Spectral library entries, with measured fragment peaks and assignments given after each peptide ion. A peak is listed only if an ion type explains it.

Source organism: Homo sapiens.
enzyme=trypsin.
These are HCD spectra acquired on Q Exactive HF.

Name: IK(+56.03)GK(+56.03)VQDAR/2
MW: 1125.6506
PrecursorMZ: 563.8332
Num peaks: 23
86.10 55 imm L/I
101.07 2 imm Q
158.09 2 y1-NH3
175.12 8 y1
242.15 4 internal-K(+56.03)G
246.16 33 y2
281.19 6 b2-NH3
298.21 19 b2
341.22 2 internal-GK(+56.03)V
355.23 4 b3
361.18 5 y3
426.27 8 internal-K(+56.03)GK(+56.03)
472.22 2 y4-NH3
489.24 12 y4
507.29 19 y8 2+
525.34 2 internal-K(+56.03)GK(+56.03)V
539.36 3 b4
588.31 16 y5
638.43 1 b5
772.43 7 y6
812.43 2 y7-NH3
829.45 100 y7
1013.58 11 y8
Chance of being right: 0.90